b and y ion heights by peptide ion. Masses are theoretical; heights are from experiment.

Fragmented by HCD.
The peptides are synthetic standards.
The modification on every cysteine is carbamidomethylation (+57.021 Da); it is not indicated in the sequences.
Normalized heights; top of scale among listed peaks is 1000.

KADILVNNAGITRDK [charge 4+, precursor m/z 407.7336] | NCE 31
1) 147.113, 190 y1
2) 200.139, 60 b2
3) 254.149, 10 y7+++
4) 260.148, 50 y4++
5) 262.140, 40 y2
6) 271.171, 10 b5++
7) 315.166, 260 b3
8) 316.690, 60 y5++
9) 345.201, 230 y6++
10) 363.200, 20 y10+++
11) 380.719, 220 y7++
12) 418.241, 70 y3
13) 428.250, 1000 b4
14) 437.741, 230 y8++
15) 494.762, 530 y9++
16) 519.289, 530 y4
17) 541.334, 840 b5
18) 544.296, 270 y10++
19) 555.319, 30 b11++
20) 600.838, 20 y11++
21) 632.373, 160 y5
22) 640.403, 100 b6
23) 689.394, 670 y6
24) 754.446, 30 b7
25) 760.431, 290 y7
26) 868.489, 10 b8
27) 874.474, 80 y8
28) 988.517, 20 y9

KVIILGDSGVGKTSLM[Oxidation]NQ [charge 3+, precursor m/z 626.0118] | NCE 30
1) 147.076, 1000 y1
2) 228.171, 100 b2
3) 261.119, 580 y2
4) 341.255, 270 b3
5) 408.155, 140 y3
6) 413.755, 60 b8++
7) 442.266, 30 b9++
8) 454.339, 380 b4
9) 497.255, 20 y9++
10) 521.239, 30 y4
11) 567.423, 380 b5
12) 624.444, 80 b6
13) 678.398, 140 b14++
14) 734.940, 110 b15++
15) 739.471, 240 b7
16) 808.458, 150 b16++
17) 826.503, 110 b8
18) 865.479, 260 b17++
19) 874.467, 50 y17++
20) 883.525, 620 b9
21) 894.435, 440 y8
22) 982.593, 140 b10
23) 993.503, 80 y9
24) 1039.615, 50 b11
25) 1050.525, 80 y10

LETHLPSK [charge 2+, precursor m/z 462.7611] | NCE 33
1) 147.113, 290 y1
2) 234.145, 250 y2
3) 243.134, 350 b2
4) 291.174, 120 y5++
5) 331.198, 1000 y3
6) 341.698, 250 y6++
7) 344.182, 20 b3
8) 406.219, 80 y7++
9) 444.282, 380 y4
10) 481.241, 430 b4
11) 581.341, 120 y5
12) 594.325, 170 b5
13) 682.388, 430 y6
14) 691.377, 20 b6
15) 778.409, 30 b7
16) 811.431, 240 y7

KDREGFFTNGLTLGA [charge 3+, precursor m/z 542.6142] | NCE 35
1) 147.076, 1000 y2
2) 244.129, 30 b2
3) 260.160, 170 y3
4) 400.230, 10 b3
5) 440.719, 40 b7++
6) 491.243, 60 b8++
7) 529.273, 30 b4
8) 548.265, 110 b9++
9) 576.775, 490 b10++
10) 586.294, 20 b5
11) 633.317, 280 b11++
12) 683.841, 250 b12++
13) 733.363, 40 b6
14) 740.383, 30 b13++
15) 768.894, 20 b14++
16) 880.431, 50 b7
17) 981.479, 40 b8
18) 1095.522, 20 b9
19) 1152.543, 50 b10
20) 1265.627, 10 b11